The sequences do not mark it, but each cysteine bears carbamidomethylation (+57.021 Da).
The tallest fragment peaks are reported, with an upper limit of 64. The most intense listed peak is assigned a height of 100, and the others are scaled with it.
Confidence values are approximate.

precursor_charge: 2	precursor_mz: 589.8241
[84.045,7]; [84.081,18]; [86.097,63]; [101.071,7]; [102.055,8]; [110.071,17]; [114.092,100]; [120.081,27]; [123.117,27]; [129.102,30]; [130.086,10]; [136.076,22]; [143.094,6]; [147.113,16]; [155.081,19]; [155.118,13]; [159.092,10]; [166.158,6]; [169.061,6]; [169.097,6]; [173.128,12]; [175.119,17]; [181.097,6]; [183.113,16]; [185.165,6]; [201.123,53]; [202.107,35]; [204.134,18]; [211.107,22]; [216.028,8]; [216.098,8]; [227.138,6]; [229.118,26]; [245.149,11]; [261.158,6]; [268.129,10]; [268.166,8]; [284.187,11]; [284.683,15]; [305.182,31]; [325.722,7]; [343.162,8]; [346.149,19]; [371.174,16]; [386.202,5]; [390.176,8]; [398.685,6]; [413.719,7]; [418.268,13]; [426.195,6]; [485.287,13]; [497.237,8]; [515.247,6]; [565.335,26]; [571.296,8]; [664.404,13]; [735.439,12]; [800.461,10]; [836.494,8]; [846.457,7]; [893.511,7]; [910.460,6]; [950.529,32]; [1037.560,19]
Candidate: [Acetyl]-VSGGTAVFITGK
How sure: fairly high, 85%
Alternative assignments: something unlisted (very low, 15%)
Molecular formula: C53H87N13O17
Monoisotopic mass: 1177.6343 Da
Cleavages seen: 11 of 11
Source protein: von Willebrand factor A domain-containing protein 5A (Vwa5a, Q99KC8)
Position in protein: 436-447
Organism: Mus musculus
Neutral mass: 1177.634 Da
Residues whose order the peaks leave open: none
Ions assigned: 114.092 (a1), 86.097 (imm. L/I), 201.123 (a2), 950.529 (y10), 305.182 (y3), 129.102 (y1-H2O), 120.081 (imm. F), 229.118 (b2), 565.335 (y5), 211.107 (b2-H2O), 1037.560 (y11), 84.081 (imm. K-NH3), 204.134 (y2), 147.113 (y1), 664.404 (y6), 418.268 (y4), 735.439 (y7), 130.086 (y1-NH3), 268.129 (b3-H2O), 497.237 (b6-H2O), 836.494 (y8), 216.098 (int. GGT), 343.162 (b4), 893.511 (y9), 515.247 (b6), 261.158 (int. FI), 426.195 (b5-H2O)

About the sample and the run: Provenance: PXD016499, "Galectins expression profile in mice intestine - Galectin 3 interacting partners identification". The sample was prepared from Mus musculus. The proteins were cleaved with trypsin. Fragmented using HCD.